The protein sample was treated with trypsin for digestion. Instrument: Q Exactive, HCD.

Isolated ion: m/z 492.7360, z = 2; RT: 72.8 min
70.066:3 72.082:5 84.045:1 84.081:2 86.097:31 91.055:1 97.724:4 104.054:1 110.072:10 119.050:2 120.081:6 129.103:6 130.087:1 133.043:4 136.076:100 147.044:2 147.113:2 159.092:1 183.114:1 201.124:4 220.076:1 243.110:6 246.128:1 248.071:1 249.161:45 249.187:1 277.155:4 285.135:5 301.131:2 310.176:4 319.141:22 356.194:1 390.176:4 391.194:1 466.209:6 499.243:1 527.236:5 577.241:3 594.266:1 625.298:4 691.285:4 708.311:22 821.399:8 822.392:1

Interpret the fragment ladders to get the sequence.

The precursor's neutral mass is 983.457 Da, given m/z 492.7360 and charge 2+.

y ladder, read from the C-terminal end, beginning with water plus a proton (19.018):
y2 319.141: +300.123 = a gap that may be H + Y, or N + W (this step gives no order)
y3 466.209: +147.068 = F
y4 594.266: +128.057 = Q
y5 708.311: +114.045 = N
y6 821.399: +113.088 = L/I
From the last y ion to the whole peptide (MH+): 163.07 = Y

We read the b series from the N-terminus, starting from a proton (1.007):
b2 277.155: +276.148 = a gap that may be L/I + Y (this step gives no order)
b3 391.194: +114.039 = N

Reading, N- to C-terminus: YLNQF(300.123 Da) (unresolved stretches are given as masses). L is written for L/I.

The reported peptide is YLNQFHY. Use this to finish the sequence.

300.123: HY, 300.122 by calculation
Whole peptide: calculated 983.450 Da, measured 983.457.

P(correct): 98%
Annotated peaks: 84.05 immonium Q-NH3, 86.10 immonium L/I, 110.07 immonium H, 120.08 immonium F, 136.08 immonium Y, 243.11 internal NQ, 249.16 a2, 277.16 b2, 285.14 internal FH, 301.13 y2-H2O, 319.14 y2, 356.19 internal LNQ, 390.18 internal NQF, 391.19 b3, 466.21 y3, 527.24 internal NQFH, 577.24 y4-NH3, 594.27 y4, 691.29 y5-NH3, 708.31 y5, 821.40 y6